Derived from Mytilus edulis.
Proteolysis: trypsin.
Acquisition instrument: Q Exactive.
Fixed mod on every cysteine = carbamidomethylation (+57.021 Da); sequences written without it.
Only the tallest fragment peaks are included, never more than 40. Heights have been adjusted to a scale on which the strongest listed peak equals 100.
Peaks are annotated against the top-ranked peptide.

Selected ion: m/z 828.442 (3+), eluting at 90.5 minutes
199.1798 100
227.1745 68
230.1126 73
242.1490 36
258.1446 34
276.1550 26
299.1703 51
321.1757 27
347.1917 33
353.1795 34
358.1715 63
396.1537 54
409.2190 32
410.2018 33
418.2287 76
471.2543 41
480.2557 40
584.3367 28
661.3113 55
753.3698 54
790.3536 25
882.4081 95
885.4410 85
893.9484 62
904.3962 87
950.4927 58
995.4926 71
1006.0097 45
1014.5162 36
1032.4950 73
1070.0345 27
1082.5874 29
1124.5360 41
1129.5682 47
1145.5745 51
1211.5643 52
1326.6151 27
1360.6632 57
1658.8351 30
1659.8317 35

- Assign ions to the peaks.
  - 276.1550: y2
- 347.1917: y3
- 418.2287: y4
- 661.3113: y7
- 790.3536: y8
- 904.3962: y9
- 1032.4950: y10
- 1145.5745: y11
- 1360.6632: y13
- 1658.8351: y16
- 893.9484: y17^2
- 950.4927: y18^2
- 1014.5162: y19^2
- 227.1745: b2
- 584.3367: b5
- 258.1446: y2-18
- 885.4410: y17-17^2
- 1006.0097: y19-17^2
- 1070.0345: y20-17^2
- 199.1798: a2
- 230.1126: int. TQ
- 242.1490: int. QI
- 299.1703: int. IQG
- 358.1715: int. TQQ
- 471.2543: int. LTQQ
- 1659.8317: y16 iso1

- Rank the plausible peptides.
  - LLTQQIQGLQSQLKNEGADAAEK - near certain

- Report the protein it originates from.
  Dolichyl-diphosphooligosaccharide--protein glycosyltransferase subunit 1 (MEDL_34984, A0A8S3SIM7), residues 380 to 402.

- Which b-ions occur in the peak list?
  b2 and b5.

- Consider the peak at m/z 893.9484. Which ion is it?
  The signal at m/z 893.9484 corresponds to y17^2, namely the last 17 residues (QGLQSQLKNEGADAAEK), charge 2+.